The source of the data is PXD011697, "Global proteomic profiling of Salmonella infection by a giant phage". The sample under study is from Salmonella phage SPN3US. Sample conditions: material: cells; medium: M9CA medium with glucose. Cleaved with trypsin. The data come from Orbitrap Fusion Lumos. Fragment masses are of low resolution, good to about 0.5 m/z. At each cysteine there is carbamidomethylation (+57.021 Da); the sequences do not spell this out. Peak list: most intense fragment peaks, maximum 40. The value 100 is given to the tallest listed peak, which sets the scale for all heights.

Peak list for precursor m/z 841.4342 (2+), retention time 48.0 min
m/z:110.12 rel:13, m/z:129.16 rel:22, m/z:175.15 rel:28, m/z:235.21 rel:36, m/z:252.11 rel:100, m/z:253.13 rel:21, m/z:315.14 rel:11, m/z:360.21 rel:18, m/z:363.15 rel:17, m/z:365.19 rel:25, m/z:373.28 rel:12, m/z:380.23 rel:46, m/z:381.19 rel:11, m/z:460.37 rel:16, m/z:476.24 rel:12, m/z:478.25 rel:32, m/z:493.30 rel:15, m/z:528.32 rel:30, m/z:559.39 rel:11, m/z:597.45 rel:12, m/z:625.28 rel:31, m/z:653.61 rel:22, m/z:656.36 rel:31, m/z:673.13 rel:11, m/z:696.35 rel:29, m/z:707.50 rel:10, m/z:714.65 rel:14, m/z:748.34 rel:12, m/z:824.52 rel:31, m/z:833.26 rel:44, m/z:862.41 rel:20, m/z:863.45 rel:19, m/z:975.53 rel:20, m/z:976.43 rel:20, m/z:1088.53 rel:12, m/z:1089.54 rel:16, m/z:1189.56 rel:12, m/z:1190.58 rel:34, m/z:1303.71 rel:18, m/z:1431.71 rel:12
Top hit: NHQLTLLNASTEGQR (confident)
Precursor mass error: -0.3 ppm | Intensity explained: 48% | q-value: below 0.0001 | Source protein: Uncharacterized protein (SPN3US_0129, G5DEM2) | Precursor neutral mass: 1680.854 Da
Assigned peaks: {"252.11": "b2", "380.23": "b3", "833.26": "precursor-NH3++", "235.21": "b2-NH3", "175.15": "y1", "975.53": "y9", "862.41": "y8", "360.21": "y3", "363.15": "b3-NH3", "493.30": "b4", "110.12": "immonium H", "1189.56": "y11", "748.34": "y7", "597.45": "b11++", "476.24": "b4-NH3", "1088.53": "y10", "381.19": "b3 M+1", "707.50": "b6"}